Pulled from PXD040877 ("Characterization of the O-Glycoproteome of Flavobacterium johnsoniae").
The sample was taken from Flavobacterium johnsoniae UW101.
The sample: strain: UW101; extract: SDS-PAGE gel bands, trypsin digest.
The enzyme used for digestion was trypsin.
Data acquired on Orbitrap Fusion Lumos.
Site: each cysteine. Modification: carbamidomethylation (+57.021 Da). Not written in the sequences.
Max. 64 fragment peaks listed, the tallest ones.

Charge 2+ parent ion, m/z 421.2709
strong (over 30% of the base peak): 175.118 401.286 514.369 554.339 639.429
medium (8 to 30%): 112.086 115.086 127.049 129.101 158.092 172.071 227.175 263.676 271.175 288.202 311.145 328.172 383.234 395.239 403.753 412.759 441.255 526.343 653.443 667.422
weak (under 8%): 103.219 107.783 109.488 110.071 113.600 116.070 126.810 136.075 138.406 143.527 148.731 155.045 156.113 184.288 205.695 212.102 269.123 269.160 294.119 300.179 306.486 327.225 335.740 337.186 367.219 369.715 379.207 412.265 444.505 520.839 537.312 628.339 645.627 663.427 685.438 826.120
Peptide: GNRLLIR
Estimated probability: 99%
Monoisotopic mass: 840.5294 Da | Precursor error: -2.5 ppm | Intensity explained: 70% | Bonds covered: 5 of 6 | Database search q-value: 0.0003 | Protein match: Copper-exporting ATPase (Fjoh_2536, A5FGV9) | Organism: Flavobacterium johnsoniae
Peak assignments:
112.09,imm R-NH3
155.05,b2-NH3
158.09,y1-NH3
172.07,b2
175.12,y1
227.18,internal LL
269.16,b5-NH3^2+
271.18,y2-NH3
288.20,y2
300.18,a3
311.15,b3-NH3
327.23,y5-NH3^2+
328.17,b3
335.74,y5^2+
401.29,y3
412.27,p-H2O^2+
412.76,p-NH3^2+
441.26,b4
514.37,y4
526.34,a5
537.31,b5-NH3
554.34,b5
639.43,a6
653.44,y5-NH3
667.42,b6